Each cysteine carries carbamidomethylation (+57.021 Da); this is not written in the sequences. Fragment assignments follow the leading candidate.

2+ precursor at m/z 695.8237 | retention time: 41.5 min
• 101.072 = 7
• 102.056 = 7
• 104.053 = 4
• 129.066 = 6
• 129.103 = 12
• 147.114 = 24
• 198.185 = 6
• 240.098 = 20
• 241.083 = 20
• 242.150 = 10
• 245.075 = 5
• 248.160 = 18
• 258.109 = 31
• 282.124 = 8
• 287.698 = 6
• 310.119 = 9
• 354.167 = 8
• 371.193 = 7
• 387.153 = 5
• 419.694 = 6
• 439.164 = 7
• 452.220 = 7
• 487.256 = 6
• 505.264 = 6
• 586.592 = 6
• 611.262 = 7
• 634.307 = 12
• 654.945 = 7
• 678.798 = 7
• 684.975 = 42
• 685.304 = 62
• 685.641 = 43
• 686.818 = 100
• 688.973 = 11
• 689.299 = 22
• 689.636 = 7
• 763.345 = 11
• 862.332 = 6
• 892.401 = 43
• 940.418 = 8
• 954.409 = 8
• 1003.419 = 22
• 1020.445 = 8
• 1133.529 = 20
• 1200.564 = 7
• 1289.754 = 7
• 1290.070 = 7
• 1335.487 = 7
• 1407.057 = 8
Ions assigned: 101.072 (a1+); 102.056 (immonium E); 129.103 (y1-H2O+); 147.114 (y1+); 240.098 (b2-H2O+); 241.083 (b2-NH3+); 242.150 (int. LQ); 248.160 (y2+); 258.109 (b2+); 354.167 (b3-NH3+); 371.193 (b3+); 387.153 (int. QEE); 487.256 (y4-H2O+); 505.264 (y4+); 611.262 (b5-NH3+); 634.307 (y5+); 686.818 (precursor-H2O++); 763.345 (y6+); 892.401 (y7+); 1003.419 (y8-NH3+); 1020.445 (y8+); 1133.529 (y9+)
ID: QELQEEEEQTK - secure
Formula: C56H91N15O26; Share of listed intensity explained: 55%; Bond coverage: 8 of 10; Protein: DNA ligase 1 (LIG1, P18858); Position in protein: 209-219; Taxon: Homo sapiens; Order not shown by the fragments: Q1-E2, E8-Q9

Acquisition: Sample species: Homo sapiens. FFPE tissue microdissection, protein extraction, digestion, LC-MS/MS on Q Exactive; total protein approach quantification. Proteins were subjected to digestion with trypsin. Fragmented by HCD.